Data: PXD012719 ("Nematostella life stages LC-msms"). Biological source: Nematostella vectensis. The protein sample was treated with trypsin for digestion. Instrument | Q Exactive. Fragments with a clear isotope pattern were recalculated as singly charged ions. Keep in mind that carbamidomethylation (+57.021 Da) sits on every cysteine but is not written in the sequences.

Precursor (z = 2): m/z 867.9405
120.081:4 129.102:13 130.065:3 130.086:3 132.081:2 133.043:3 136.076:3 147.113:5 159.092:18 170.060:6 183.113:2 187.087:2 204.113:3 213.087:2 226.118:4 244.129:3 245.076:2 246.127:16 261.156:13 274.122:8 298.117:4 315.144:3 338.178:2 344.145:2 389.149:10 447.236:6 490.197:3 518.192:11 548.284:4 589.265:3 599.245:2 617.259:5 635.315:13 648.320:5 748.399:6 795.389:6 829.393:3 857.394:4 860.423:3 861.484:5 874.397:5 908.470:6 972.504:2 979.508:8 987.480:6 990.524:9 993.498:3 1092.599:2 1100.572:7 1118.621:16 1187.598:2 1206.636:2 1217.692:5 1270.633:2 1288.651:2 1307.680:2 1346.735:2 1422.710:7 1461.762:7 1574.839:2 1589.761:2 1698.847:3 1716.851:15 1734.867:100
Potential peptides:
#1 CLDEVKEIISTWNK (0.99)
PTMs: only the fixed ones
Elemental formula: C76H123N19O25S
Theoretical neutral mass: 1733.8658 Da
Mass error: +0.4 ppm
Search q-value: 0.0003
Taxon: Nematostella vectensis
Assigned peaks: 1734.867 = parent, 159.092 = imm. W, 246.127 = a2, 1118.621 = y9, 129.102 = y1-H2O, 261.156 = y2, 635.315 = y5, 518.192 = b4, 389.149 = b3, 990.524 = y8, 274.122 = b2, 1100.572 = b9, 1461.762 = y12, 748.399 = y6, 987.480 = b8, 447.236 = y3, 617.259 = b5, 861.484 = y7, 874.397 = b7, 1217.692 = y10, 147.113 = y1, 548.284 = y4, 589.265 = a5, 130.086 = y1-NH3, 244.129 = y2-NH3, 490.197 = a4, 133.043 = a1, 245.076 = internal DE, 344.145 = internal DEV, 1346.735 = y11, 599.245 = b5-H2O, 1574.839 = y13, 1288.651 = b11, 1270.633 = b11-H2O, 1187.598 = b10